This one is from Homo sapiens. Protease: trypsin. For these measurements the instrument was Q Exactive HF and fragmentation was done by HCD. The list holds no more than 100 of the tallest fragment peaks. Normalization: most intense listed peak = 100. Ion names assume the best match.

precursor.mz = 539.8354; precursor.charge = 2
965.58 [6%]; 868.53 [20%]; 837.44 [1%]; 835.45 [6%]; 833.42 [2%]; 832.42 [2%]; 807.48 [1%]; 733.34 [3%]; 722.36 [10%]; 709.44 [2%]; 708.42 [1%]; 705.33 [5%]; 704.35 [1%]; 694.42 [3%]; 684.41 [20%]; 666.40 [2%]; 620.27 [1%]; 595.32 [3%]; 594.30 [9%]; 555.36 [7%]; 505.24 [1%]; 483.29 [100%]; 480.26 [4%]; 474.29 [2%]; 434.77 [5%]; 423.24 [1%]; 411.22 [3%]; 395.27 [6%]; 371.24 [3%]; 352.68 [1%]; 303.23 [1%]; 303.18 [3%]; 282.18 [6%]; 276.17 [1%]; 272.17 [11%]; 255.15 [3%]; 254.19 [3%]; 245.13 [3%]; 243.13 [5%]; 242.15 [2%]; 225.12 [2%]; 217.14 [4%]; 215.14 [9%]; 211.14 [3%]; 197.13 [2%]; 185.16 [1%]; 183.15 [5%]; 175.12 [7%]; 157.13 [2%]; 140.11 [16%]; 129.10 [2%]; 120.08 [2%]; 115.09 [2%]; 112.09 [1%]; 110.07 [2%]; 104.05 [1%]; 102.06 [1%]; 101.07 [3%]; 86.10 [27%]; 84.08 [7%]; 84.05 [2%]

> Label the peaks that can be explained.
- 175.12: y1 +R
- 272.17: y2 +P
- 371.24: y3 +V
- 555.36: y4 +K(prop)
- 684.41: y5 +E
- 868.53: y6 +K(prop)
- 434.77: y6++
- 965.58: y7 +P
- 483.29: y7++
- 211.14: b2 +LP
- 395.27: b3 +K(prop)
- 708.42: b5 +EK(prop)
- 255.15: y2-NH3
- 474.29: y7-H2O++
- 183.15: a2
- 197.13: internal-VP
- 254.19: internal-PK(prop)-CO
- 282.18: internal-PK(prop)
- 411.22: internal-PK(prop)E
- 84.05: E-H2O immonium
- 86.10: L/I immonium
- 102.06: E immonium
- 112.09: R-NH3 immonium

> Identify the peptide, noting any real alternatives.
LPK(prop)EK(prop)VPR 90%

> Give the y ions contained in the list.
y1, y2, y3, y4, y5, y6 and y7.

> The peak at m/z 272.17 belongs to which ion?
m/z 272.17 represents y2, namely the last 2 residues (PR), charge 1+.